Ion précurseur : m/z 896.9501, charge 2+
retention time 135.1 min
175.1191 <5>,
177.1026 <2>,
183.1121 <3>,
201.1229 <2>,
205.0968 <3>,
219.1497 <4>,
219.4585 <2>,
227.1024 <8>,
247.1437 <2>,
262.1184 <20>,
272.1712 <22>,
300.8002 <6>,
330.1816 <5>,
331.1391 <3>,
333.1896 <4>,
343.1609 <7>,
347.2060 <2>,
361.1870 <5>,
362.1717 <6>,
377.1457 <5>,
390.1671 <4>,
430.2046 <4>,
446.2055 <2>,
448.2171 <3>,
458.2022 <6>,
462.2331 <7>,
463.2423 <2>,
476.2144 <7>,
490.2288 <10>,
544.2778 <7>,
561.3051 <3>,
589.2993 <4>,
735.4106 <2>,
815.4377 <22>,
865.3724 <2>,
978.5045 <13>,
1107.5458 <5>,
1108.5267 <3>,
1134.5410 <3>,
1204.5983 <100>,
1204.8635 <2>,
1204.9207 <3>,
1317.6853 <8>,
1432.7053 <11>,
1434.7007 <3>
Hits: {"GGFVDLPEYPFGLEPR": 0.99}
Chemical formula: C85H121N19O24; Mass error: +1.4 ppm; Bond coverage: 9 of 15; Protein's organism: Rattus norvegicus
Fragment ions:
- 175.1191: y1
- 272.1712: y2
- 815.4377: y7
- 978.5045: y8
- 1107.5458: y9
- 1204.5983: y10
- 1317.6853: y11
- 1432.7053: y12
- 262.1184: b3
- 361.1870: b4
- 476.2144: b5
- 589.2993: b6
- 458.2022: b5-18
- 333.1896: a4
- 448.2171: a5
- 561.3051: a6
- 177.1026: int GF-28
- 205.0968: int GF
- 219.1497: int FV-28
- 227.1024: int PE
- 247.1437: int FV
- 362.1717: int FVD
- 390.1671: int PEY
- 544.2778: int PFGLE

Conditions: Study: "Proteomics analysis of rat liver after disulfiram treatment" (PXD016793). Sample: Rattus norvegicus. Conditions of this sample: strain: Sprague-Dawley; material: liver; treatment: disulfiram; dose: 100 mg/kg body weight; medium: standard diet; time: 12 weeks. Digestion of the proteins employed trypsin. Fragmentation: HCD; instrument: Q Exactive.